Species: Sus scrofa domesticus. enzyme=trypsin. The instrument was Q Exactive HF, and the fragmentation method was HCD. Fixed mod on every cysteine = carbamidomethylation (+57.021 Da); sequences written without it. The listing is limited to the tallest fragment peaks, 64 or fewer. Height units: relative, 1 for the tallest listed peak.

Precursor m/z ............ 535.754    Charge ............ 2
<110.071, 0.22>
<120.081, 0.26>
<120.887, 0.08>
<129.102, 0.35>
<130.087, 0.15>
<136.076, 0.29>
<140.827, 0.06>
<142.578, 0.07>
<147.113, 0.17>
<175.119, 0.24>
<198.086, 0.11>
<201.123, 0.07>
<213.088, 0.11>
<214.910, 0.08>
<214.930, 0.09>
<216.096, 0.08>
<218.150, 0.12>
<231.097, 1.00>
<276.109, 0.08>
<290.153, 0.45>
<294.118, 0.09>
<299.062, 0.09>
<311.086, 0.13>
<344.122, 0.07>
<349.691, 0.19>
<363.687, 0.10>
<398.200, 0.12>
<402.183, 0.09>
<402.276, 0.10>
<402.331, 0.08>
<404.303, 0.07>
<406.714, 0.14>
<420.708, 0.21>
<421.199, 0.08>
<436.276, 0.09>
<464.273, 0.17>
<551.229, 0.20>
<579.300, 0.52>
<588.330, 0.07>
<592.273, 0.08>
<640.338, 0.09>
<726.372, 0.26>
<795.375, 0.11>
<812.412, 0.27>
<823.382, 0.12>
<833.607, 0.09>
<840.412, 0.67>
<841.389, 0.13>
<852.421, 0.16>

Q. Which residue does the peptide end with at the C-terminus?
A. Aspartate, D.

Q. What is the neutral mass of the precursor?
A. 1069.493 Da; that is (m/z − 1.00728) times 2.

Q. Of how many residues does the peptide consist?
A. Peptide length = 9 residues.

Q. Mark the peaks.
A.
231.097,y(2) +PD
464.273,b(4)
579.300,b(5) +D
290.153,b(5)^2+
726.372,b(6) +F
363.687,b(6)^2+
840.412,b(7) +N
420.708,b(7)^2+
213.088,y(2)-18
823.382,b(7)-17
436.276,a(4)
812.412,a(7)
110.071,imm(H)
120.081,imm(F)

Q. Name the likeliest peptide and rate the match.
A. {"RLGHDFNPD": "fairly confident"}

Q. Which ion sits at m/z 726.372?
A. m/z 726.372: b(6), the first 6 residues (RLGHDF), charge 1+.

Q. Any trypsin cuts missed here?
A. Number missed: 1, directly after R1.

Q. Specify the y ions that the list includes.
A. y2.

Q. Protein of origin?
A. Globin domain-containing protein (LOC100515788, A0A8D0K794), residues 200 to 208 (shared; other genes: 5).